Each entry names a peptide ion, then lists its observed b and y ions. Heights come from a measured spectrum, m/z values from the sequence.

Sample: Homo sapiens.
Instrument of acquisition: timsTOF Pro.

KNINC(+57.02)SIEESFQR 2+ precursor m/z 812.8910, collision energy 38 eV
356.229[1370] [b3],450.246[8218] [y3],470.272[5889] [b4],537.278[10000] [y4],630.303[1918] [b5],666.321[3562] [y5],795.363[6025] [y6],995.479[1370] [y8],1088.504[4109] [b9],1155.510[1506] [y9]
1269.553[2876] [y10],1322.604[1644] [b11],1382.637[3152] [y11],1496.680[7124] [y12]

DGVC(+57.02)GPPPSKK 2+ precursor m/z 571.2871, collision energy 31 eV
272.124[7646] [b3],459.293[7207] [y4],556.345[8530] [y5],653.398[6177] [y6],710.420[7793] [y7],870.450[10000] [y8],995.461[9263] [b10]

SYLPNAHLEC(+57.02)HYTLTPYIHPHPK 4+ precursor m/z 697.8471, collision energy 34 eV
244.166[4722] [y2],251.103[6387] [b2],364.187[10000] [b3],381.224[9028] [y3],446.245[4583] [y7^2+],461.239[5835] [b4],478.277[4028] [y4],494.772[4861] [y8^2+],545.296[4722] [y9^2+],615.336[6943] [y5]
652.362[3611] [y11^2+],661.801[7637] [b11^2+],728.420[3611] [y6],783.378[6250] [b7],891.484[5000] [y7],896.462[5415] [b8],949.449[6528] [b16^2+],988.536[2917] [y8],1003.501[5972] [y16^2+],1072.031[5972] [y17^2+]
1089.584[4583] [y9],1202.668[5415] [y10],1303.716[3333] [y11]

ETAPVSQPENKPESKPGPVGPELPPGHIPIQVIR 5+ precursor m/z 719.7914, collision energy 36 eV
363.237[4839] [y6^2+],387.271[1774] [y3],419.779[806] [y7^2+],488.309[2097] [y8^2+],515.330[887] [y4],613.872[6211] [y11^2+],628.414[3064] [y5],670.414[2178] [y12^2+],713.346[3872] [b7],725.467[10000] [y6]
811.972[2258] [y15^2+],838.551[4033] [y7],910.033[4275] [y17^2+],937.468[1936] [b18^2+],938.544[1049] [y18^2+],987.070[3547] [y19^2+],1129.684[6211] [y10],1185.103[1049] [b23^2+],1207.681[4275] [y23^2+]

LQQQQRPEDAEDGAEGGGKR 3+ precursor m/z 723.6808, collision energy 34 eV
366.193[7905] [y8^2+],370.208[10000] [b3],391.717[6279] [b6^2+],474.278[2673] [y5],562.278[7793] [b9^2+],603.321[9419] [y6],662.318[1163] [b11^2+],674.358[3838] [y7],719.831[3372] [b12^2+],731.379[5000] [y8]
782.427[4534] [b6],846.406[1163] [y9],900.417[3838] [y17^2+],964.446[5117] [y18^2+],975.449[3721] [y10],1028.476[7324] [y19^2+]

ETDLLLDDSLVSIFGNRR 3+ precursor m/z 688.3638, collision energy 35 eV
231.098[854] [b2],325.180[554] [y5^2+],346.124[3604] [b3],425.238[485] [y7^2+],459.209[1917] [b4],474.772[1501] [y8^2+],502.284[1201] [y4],531.314[601] [y9^2+],572.293[554] [b5],574.830[8198] [y10^2+]
632.344[2194] [y11^2+],649.353[531] [y5],685.377[1063] [b6],689.857[8613] [y12^2+],746.399[9678] [y13^2+],802.941[10000] [y14^2+],849.469[1802] [y7],859.483[2079] [y15^2+],916.997[3811] [y16^2+],944.986[254] [b17^2+]
948.537[462] [y8],967.521[1224] [y17^2+],1061.621[254] [y9],1115.547[878] [b10],1491.791[831] [y13]

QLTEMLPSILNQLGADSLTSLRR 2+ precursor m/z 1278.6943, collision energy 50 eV
343.198[10000] [b3],472.240[3999] [b4],603.281[2705] [b5],716.365[5527] [b6],832.500[6235] [y7]

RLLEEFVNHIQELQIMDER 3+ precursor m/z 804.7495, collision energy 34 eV
304.162[7798] [y2],419.188[4321] [y3],444.253[10000] [b7^2+],501.274[2203] [b8^2+],512.319[3728] [b4],550.229[3389] [y4],569.804[6777] [b9^2+],626.346[1780] [b10^2+],637.824[2966] [y10^2+],641.362[1864] [b5]
663.313[3982] [y5],690.375[4238] [b11^2+],706.354[3389] [y11^2+],754.896[7202] [b12^2+],763.375[2288] [y12^2+],788.430[2034] [b6],791.372[3220] [y6],811.438[3899] [b13^2+],875.468[3645] [b14^2+],887.499[1694] [b7]
904.456[932] [y7],1001.541[4575] [b8],1033.498[4915] [y8],1055.043[2288] [b17^2+],1119.565[2203] [b18^2+],1128.570[4067] [y18^2+],1161.557[3560] [y9],1251.684[1271] [b10],1274.641[5171] [y10]